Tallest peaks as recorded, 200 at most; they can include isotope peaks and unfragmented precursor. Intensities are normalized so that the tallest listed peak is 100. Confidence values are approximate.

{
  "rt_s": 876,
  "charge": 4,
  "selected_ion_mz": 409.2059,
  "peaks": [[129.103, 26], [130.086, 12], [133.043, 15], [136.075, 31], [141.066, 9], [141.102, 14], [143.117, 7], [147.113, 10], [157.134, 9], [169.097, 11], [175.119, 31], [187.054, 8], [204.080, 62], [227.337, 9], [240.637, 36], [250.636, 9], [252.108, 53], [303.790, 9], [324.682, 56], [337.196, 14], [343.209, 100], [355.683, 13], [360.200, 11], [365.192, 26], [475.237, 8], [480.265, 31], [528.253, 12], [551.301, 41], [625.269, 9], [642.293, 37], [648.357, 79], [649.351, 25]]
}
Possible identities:
1. GGHIYNIC[Carbamidomethyl]APAHPAR | 0.99
Modifications: carbamidomethylation on C8
Chemical formula: C71H108N24O19S
Mass error: +0.1 ppm
Matched intensity: 74%
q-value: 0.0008
Species: Escherichia coli
Order taken from the database: G1-H3, I7-C8, P13-A14
Assignments:
imm. C(cam) 133.043
imm. Y 136.075
int. AP-CO 141.102
int. AP 169.097
y1 175.119
y4^2+ 240.637
b3 252.108
y6^2+ 324.682
a4 337.196
y3 343.209
y7^2+ 360.200
b4 365.192
y4 480.265
b5 528.253
y5 551.301
b6-NH3 625.269
b6 642.293
y6 648.357

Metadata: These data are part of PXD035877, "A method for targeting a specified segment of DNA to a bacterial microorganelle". The sample derives from Escherichia coli. Recorded for this sample: strain: JW0336 (Keio collection, lacI deletion); material: affinity-purified Pdu microcompartments; treatment: L-arabinose induction; dose: 0.4% L-arabinose; time: 1 h induction; medium: M9 minimal medium with 0.2% glucose; extract: SDS-PAGE gel band tryptic digest; method: nanoLC C18, solariX XR FT-ICR, HCD MS/MS. Proteins were cut into peptides with trypsin. Acquired with HCD fragmentation.